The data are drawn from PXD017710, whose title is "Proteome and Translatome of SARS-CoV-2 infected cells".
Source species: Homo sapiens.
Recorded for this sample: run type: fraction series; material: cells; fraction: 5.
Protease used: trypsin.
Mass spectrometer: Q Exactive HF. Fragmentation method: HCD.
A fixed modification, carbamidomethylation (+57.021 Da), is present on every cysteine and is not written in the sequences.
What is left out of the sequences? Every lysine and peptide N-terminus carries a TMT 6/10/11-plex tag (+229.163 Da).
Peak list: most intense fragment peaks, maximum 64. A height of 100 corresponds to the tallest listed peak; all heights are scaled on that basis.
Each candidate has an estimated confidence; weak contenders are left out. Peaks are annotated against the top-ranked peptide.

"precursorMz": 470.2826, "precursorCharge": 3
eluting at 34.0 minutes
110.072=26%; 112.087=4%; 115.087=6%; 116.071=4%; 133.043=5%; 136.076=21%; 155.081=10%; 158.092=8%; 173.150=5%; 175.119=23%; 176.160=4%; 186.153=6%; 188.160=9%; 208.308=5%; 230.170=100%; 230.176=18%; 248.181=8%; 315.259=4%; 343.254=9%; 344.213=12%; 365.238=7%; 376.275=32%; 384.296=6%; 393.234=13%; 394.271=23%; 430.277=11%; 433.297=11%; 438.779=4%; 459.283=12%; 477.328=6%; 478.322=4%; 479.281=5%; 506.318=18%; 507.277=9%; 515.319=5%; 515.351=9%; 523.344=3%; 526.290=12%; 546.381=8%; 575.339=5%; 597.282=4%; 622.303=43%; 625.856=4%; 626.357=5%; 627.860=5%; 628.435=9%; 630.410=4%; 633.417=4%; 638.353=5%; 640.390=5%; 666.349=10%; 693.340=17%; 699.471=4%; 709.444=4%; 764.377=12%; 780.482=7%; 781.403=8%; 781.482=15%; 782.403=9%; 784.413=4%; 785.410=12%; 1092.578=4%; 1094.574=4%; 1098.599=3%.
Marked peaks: imm R-NH3 112.087, imm Y 136.076, whole tag 230.170, b1 344.213, y1 376.275, y5++ 394.271, a2 479.281, b2 507.277, y2-NH3 515.351, b3 622.303, y3-NH3 628.435, b4 693.340, y4-NH3 699.471, b5 764.377
Match: NYDAALRK [very strong]
Elemental formula: C57[13C]8H107N15[15N]2O17
Precursor mass error: +1.4 ppm
Matched intensity: 43%
Bonds covered: 6 of 7
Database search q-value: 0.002
Protein: U3 small nucleolar RNA-associated protein 4 homolog (UTP4, Q969X6)
Species: Homo sapiens
Precursor neutral mass: 1407.826 Da
Residues whose order the peaks leave open: L6-R7